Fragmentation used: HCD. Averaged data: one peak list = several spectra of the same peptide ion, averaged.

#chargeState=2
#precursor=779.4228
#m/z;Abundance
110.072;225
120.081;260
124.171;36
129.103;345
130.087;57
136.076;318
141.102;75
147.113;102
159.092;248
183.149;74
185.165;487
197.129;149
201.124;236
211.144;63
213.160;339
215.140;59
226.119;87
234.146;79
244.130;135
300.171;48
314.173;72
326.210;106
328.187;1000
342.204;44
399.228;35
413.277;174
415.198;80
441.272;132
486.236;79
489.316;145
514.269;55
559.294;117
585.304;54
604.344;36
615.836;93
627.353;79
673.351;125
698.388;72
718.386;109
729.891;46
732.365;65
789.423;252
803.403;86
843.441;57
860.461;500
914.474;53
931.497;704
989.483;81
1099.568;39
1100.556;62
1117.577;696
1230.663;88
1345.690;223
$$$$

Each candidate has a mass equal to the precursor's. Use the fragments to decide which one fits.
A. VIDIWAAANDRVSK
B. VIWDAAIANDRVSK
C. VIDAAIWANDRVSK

Answer: A (VIDIWAAANDRVSK). b and y ions matched: 20 for A, 13 for B and 14 for C.

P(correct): 99%
Labelled peaks: y1-H2O 129.103, y1-NH3 130.087, y1 147.113, imm. W 159.092, a2 185.165, b2 213.160, y2 234.146, int IW 300.171, b3 328.187, int IDI 342.204, a4 413.277, int DIW 415.198, b4 441.272, int DIWA 486.236, y4 489.316, y10++ 559.294, y5 604.344, y11++ 615.836, b5 627.353, y12++ 673.351, b6 698.388, y6 718.386, y13++ 729.891, y7 789.423, y8-NH3 843.441, y8 860.461, y9-NH3 914.474, y9 931.497, y10-H2O 1099.568, y10-NH3 1100.556, y10 1117.577, y11 1230.663, y12 1345.690